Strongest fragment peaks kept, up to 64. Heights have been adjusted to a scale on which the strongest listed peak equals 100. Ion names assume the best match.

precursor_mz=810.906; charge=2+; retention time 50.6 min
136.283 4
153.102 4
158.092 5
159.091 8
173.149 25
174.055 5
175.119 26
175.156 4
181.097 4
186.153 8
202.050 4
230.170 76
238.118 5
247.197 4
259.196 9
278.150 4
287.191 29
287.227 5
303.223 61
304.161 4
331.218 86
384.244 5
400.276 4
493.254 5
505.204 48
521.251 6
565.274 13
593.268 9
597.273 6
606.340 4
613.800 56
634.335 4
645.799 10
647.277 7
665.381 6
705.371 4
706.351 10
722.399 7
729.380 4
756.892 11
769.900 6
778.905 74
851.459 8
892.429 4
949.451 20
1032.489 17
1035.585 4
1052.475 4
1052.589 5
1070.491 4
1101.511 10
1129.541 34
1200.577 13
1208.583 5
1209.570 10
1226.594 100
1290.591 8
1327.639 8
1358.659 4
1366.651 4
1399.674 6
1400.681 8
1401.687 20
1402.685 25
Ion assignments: y1 = 175.119, y2 = 304.161, y4 = 593.268, y5 = 706.351, y6 = 892.429, y7 = 949.451, y9++ = 597.273, y10 = 1290.591, y10++ = 645.799, b1 = 331.218, b5 = 729.380, y1-NH3 = 158.092, y3-NH3 = 505.204, y8-CH4SO = 1032.489, y9-CH4SO = 1129.541, y9-CH4SO++ = 565.274, y10-CH4SO = 1226.594, y10-CH4SO++ = 613.800, b5-CH4SO = 665.381, b6-CH4SO = 851.459, b8-CH4SO = 1035.585, a1 = 303.223, a2 = 400.276, precursor-CH4SO++ = 778.905, immonium W = 159.091, tag ion = 230.170
First choice: [+229.1629]-TPPM[+15.9949]GWLAW[+31.9898]ER (confidence 80%); alternatively [+229.1629]-TPP[+15.9949]MGWLAW[+31.9898]ER (confidence 10%)
Localization is not certain.
From protein: Alpha-N-acetylgalactosaminidase (Naga, Q66H12); Position in protein: 25-35; Species: Rattus norvegicus; Observed mass: 1619.797 Da

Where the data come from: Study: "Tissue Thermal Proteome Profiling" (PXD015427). Organism: Rattus norvegicus. Thermal proteome profiling is applied to tissues from animals dosed with the histone deacetylase inhibitor panobinostat, and to whole blood, to map proteome-wide thermal stability and organ-specific target and off-target engagement. Samples heated across a temperature range are multiplexed with TMT10 labels, so each run holds several temperature points. The peptides result from digestion with trypsin. Fragmentation was carried out by HCD, with Q Exactive as the instrument.